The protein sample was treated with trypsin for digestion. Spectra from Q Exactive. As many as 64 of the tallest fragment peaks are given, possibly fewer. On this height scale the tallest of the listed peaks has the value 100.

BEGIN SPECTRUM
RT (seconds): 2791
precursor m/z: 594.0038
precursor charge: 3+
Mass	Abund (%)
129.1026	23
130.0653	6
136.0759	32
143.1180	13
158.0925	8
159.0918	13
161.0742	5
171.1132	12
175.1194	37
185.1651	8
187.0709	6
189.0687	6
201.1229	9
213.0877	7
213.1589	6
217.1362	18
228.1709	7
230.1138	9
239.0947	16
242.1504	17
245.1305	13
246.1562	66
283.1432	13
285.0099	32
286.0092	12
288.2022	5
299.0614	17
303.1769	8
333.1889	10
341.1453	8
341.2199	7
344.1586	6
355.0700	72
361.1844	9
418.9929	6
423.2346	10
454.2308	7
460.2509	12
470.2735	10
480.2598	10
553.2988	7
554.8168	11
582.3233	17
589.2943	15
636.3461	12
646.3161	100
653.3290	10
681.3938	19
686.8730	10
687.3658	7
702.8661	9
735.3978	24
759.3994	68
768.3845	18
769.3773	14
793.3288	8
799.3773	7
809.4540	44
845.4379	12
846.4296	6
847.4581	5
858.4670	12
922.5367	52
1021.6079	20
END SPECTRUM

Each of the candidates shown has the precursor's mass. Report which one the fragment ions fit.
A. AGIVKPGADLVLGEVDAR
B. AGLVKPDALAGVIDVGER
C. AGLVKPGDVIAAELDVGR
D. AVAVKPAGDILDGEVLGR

A

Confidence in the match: confident, 99%
Identified fragments: 143.1180 is int(GI-CO), 158.0925 is y1-NH3, 171.1132 is int(GI), 175.1194 is y1, 185.1651 is int(IV-CO), 187.0709 is int(AD), 213.1589 is int(IV), 228.1709 is int(VK), 242.1504 is b3, 246.1562 is y2, 341.1453 is int(PGAD), 341.2199 is b4, 344.1586 is y3-NH3, 361.1844 is y3, 454.2308 is int(PGADL), 460.2509 is y4, 553.2988 is int(PGADLV), 589.2943 is y5, 646.3161 is y6, 759.3994 is y7, 809.4540 is b9, 858.4670 is y8, 922.5367 is b10, 1021.6079 is b11